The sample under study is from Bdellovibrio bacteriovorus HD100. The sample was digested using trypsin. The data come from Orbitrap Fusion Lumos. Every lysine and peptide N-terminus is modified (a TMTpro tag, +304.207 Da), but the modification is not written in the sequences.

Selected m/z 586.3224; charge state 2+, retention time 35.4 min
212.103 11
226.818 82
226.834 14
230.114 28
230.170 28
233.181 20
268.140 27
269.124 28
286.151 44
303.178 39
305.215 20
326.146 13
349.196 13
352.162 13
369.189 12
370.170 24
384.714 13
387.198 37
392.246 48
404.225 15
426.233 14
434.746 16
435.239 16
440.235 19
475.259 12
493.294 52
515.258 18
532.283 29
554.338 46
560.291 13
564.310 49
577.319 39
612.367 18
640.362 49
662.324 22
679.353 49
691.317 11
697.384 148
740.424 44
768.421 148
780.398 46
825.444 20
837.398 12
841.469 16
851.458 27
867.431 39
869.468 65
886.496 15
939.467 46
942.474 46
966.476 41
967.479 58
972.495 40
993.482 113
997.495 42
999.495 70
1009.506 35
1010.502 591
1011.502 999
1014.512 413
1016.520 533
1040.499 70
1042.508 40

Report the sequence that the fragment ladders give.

For the precursor at m/z 586.3224 in charge state 2+, the neutral mass is 1170.630 Da.

The y series is read from the C-terminus and starts from water plus a proton (19.018):
y2 303.178: +284.160 = possibly Q + R
y3 404.225: +101.047 = T
y4 475.259: +71.034 = A
y5 532.283: +57.024 = G
y6 679.353: +147.070 = F
y7 780.398: +101.045 = T
Taking the last y ion from MH+ leaves 391.24 = S with the terminal +304.21

b series, N-terminal end first, starting from the mass of a proton (1.007):
b1 392.246: +391.239 = S with the terminal +304.21
b2 493.294: +101.048 = T
b3 640.362: +147.068 = F
b4 697.384: +57.022 = G
b5 768.421: +71.037 = A
b6 869.468: +101.047 = T
Remainder from the last b ion to MH+ minus water: 284.16 = possibly Q + R

Partial sequence: STFGAT<284.160>.

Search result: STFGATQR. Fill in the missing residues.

284.160 Da is QR, whose residues add up to 284.160.
The whole peptide comes to 1170.632 Da, against 1170.630 measured.

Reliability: near certain, 99%
Explained peaks:
y2-NH3 286.151
y2 303.178
intact tag 305.215
y3-NH3 387.198
b1 392.246
y3 404.225
y4 475.259
b2 493.294
y5-NH3 515.258
y5 532.283
parent-H2O^2 577.319
a3 612.367
b3 640.362
y6-NH3 662.324
y6 679.353
b4 697.384
a5 740.424
b5 768.421
y7 780.398
a6 841.469
b6-H2O 851.458
b6 869.468